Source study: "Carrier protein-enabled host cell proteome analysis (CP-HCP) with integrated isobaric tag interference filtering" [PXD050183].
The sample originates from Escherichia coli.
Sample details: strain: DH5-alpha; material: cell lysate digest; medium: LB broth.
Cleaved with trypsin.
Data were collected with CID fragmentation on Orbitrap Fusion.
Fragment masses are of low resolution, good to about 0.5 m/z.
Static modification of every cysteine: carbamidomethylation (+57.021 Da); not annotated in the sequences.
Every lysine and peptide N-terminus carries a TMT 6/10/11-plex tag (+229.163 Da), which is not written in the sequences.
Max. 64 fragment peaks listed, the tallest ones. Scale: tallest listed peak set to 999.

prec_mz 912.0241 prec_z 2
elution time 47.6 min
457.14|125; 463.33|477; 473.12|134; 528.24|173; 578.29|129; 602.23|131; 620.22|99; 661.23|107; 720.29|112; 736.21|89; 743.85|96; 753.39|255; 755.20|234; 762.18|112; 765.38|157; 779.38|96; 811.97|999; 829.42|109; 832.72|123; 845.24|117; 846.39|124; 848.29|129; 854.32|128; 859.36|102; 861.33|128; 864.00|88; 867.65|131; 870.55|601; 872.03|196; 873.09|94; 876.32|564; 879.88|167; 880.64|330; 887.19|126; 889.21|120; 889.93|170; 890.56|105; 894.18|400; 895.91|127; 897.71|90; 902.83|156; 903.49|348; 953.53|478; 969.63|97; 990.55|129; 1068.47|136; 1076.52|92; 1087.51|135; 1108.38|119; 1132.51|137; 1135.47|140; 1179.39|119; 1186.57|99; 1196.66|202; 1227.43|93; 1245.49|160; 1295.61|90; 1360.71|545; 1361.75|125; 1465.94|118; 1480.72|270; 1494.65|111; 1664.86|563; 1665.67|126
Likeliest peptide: INAVQDVYLDSK
P(correct): 0.99
PTMs: only the fixed ones; Chemical formula: C76[13C]8H137N17[15N]2O25; Calculated monoisotopic mass: 1822.0242 Da; Explained intensity: 34%; Bond coverage: 10 of 11; Measured neutral mass: 1822.034 Da; Peptide ends: one end was not made by the enzyme; Residues the ladder does not order: S11-K12
Ions assigned: y2 +SK at 463.33, y3 +D at 578.29, y5 +YL at 854.32, y6 +V at 953.53, y7 +D at 1068.47, y8 +Q at 1196.66, y9 +V at 1295.61, y11 +NA at 1480.72, b2 +IN at 457.14, b3 +A at 528.24, b5 +VQ at 755.20, b6 +D at 870.55, b7 +V at 969.63, b8 +Y at 1132.51, b9 +L at 1245.49, b10 +D at 1360.71, parent-H2O^2+ at 902.83, b10 isotope at 1361.75